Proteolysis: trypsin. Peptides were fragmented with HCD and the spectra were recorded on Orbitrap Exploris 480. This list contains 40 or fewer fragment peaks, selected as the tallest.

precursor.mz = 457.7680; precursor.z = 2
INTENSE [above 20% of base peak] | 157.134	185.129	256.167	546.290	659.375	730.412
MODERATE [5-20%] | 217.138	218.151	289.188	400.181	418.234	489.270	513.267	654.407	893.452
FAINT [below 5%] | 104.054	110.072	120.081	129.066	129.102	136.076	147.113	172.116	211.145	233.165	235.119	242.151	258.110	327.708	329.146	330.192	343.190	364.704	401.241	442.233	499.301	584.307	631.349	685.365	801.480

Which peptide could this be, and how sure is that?
ALALGAEAAK
Match confidence: 0.90

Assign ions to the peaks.
y1: 147.113
y2: 218.151
y3: 289.188
y4: 418.234
y5: 489.270
y6: 546.290
y7: 659.375
y7^2: 330.192
y8: 730.412
b2: 185.129
b3: 256.167
y1-H2O: 129.102
a2: 157.134
internal GA: 129.066
internal ALG: 242.151
internal GAE: 258.110
internal GAEA: 329.146

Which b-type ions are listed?
b2 and b3.

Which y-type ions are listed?
y1, y2, y3, y4, y5, y6, y7 and y8.